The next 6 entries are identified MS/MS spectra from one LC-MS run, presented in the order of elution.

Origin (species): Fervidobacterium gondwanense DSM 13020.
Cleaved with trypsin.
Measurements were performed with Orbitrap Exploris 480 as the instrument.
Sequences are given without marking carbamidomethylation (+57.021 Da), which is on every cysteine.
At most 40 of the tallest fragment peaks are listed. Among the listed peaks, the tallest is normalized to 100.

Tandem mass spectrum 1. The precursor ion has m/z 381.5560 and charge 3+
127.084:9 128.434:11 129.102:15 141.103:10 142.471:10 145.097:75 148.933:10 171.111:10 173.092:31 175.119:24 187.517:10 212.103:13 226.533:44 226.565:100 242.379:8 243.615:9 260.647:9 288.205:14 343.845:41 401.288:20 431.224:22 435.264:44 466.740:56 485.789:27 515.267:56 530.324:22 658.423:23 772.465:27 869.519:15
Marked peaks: y1+ = 175.119 | y2+ = 288.205 | y3+ = 401.288 | y4+ = 530.324 | y5+ = 658.423 | y6+ = 772.465 | y7+ = 869.519 | y7++ = 435.264 | y8++ = 485.789 | b2+ = 173.092 | a2+ = 145.097 | internal-PN = 212.103
Putative peptide: TATPNKELLR (confident)
Source protein: Leucine--tRNA ligase (leuS, A0A1M7RUM5)
Location: 702-711
Neutral mass: 1141.646 Da

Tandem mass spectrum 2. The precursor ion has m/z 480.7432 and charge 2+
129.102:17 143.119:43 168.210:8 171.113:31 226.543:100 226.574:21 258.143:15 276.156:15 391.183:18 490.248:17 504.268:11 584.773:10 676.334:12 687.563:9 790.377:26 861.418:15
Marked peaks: y2+ = 276.156 | y3+ = 391.183 | y4+ = 490.248 | y5+ = 676.334 | y6+ = 790.377 | y7+ = 861.418 | b2+ = 171.113 | y1-H2O+ = 129.102 | y2-H2O+ = 258.143 | a2+ = 143.119
Putative peptide: VANWVDEK (confident)
Source protein: Peptide/nickel transport system substrate-binding protein (SAMN02745226_00411, A0A1M7S0N2)
Location: 488-495
Neutral mass: 959.472 Da

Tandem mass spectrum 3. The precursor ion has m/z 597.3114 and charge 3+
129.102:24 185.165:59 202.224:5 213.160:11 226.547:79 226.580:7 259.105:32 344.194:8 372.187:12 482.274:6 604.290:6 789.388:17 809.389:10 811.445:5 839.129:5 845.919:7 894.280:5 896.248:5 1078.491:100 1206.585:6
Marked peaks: y7+ = 809.389 | y10+ = 1078.491 | y11+ = 1206.585 | y15++ = 789.388 | b2+ = 213.160 | a2+ = 185.165 | internal-SGN = 259.105 | internal-ISGN = 372.187
Putative peptide: VISGNLKPGDAFNNTSR (probable)
Source protein: Elongation factor G (SAMN02745226_00200, A0A1M7RV98)
Location: 314-330
Neutral mass: 1788.912 Da

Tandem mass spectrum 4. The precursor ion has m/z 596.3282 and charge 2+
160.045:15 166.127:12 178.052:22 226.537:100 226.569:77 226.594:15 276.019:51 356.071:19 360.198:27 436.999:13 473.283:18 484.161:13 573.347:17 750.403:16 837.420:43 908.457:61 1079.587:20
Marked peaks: y4+ = 360.198 | y5+ = 473.283 | y8+ = 837.420 | y9+ = 908.457
Putative peptide: IGIASNYLGAGR (probable)
Source protein: Pyrimidine-nucleoside phosphorylase (SAMN02745226_00145, A0A1M7RU53)
Location: 354-365
Neutral mass: 1190.642 Da

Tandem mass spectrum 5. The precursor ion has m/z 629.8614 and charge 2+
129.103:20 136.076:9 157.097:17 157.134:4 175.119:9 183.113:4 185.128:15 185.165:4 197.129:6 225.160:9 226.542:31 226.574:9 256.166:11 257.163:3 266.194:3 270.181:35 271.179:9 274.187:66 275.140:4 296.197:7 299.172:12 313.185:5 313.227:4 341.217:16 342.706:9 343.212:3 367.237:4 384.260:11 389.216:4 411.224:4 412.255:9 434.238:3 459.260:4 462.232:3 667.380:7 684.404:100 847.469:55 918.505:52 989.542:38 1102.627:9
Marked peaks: y1+ = 175.119 | y2+ = 274.187 | y3+ = 389.216 | y6+ = 684.404 | y6++ = 342.706 | y7+ = 847.469 | y8+ = 918.505 | y9+ = 989.542 | y10+ = 1102.627 | b2+ = 157.097 | b3+ = 270.181 | b4+ = 341.217 | b5+ = 412.255 | y2-NH3+ = 257.163 | y6-NH3+ = 667.380 | a2+ = 129.103 | a5+ = 384.260 | internal-LA-CO = 157.134 | internal-LA = 185.128 | internal-PV = 197.129 | internal-LAA = 256.166 | internal-PVV = 296.197 | internal-PVVD = 411.224 | internal-YPVV = 459.260 | imm(Y) = 136.076
Putative peptide: GVLAAYPVVDVR (confident)
Source protein: Elongation factor G (SAMN02745226_00200, A0A1M7RV98)
Location: 536-547
Neutral mass: 1257.708 Da

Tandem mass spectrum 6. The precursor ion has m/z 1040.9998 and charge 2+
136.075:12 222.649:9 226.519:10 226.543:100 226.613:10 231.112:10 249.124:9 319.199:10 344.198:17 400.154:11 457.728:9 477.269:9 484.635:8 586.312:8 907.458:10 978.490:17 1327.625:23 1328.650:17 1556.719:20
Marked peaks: y3+ = 319.199 | y5+ = 477.269 | y9+ = 907.458 | y10+ = 978.490 | y13+ = 1327.625 | y15+ = 1556.719 | b2+ = 249.124 | b2-H2O+ = 231.112 | b3-H2O+ = 344.198 | imm(Y) = 136.075
Putative peptide: FTLYTQADYADAMLSATAK (probable)
Source protein: Uncharacterized protein (SAMN02745226_00382, A0A1M7S047)
Location: 341-359
Neutral mass: 2079.985 Da